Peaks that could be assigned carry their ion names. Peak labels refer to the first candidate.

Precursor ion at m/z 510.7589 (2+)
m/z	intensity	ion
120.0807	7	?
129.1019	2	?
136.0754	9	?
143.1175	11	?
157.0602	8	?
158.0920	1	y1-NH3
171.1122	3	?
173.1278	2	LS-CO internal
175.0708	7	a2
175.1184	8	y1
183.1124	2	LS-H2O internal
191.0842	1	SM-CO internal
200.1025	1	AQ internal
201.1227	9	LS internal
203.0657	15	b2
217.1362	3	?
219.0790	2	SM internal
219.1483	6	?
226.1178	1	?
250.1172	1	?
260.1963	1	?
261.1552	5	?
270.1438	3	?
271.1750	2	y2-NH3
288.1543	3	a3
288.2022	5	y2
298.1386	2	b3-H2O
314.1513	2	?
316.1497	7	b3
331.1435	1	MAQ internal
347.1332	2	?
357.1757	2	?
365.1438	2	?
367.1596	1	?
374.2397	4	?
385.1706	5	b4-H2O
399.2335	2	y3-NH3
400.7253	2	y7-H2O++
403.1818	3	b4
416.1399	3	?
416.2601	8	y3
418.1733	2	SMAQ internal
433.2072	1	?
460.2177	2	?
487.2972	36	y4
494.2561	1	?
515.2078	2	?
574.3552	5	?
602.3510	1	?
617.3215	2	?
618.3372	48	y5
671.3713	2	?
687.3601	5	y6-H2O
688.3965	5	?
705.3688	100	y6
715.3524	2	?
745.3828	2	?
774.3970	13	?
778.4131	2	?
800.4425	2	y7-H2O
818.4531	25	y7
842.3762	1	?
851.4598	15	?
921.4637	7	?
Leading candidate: SDLSMAQLR, 99%
Modified residues: none; Formula: C41H73N13O15S; Precursor mass error: -3.7 ppm; Explained intensity: 68%; Bonds covered: 7 of 8; From protein: Pyrroline-5-carboxylate reductase (proC, Q99TZ0); Position in protein: 217-225; Protein's organism: Staphylococcus aureus; Precursor neutral mass: 1019.503 Da; Stretches of unproven order: S1-D2

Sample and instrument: The sample comes from Staphylococcus aureus. Conditions of this sample: extract: insoluble protein fraction, trypsin digest. enzyme=trypsin. The measurements were made on Q Exactive.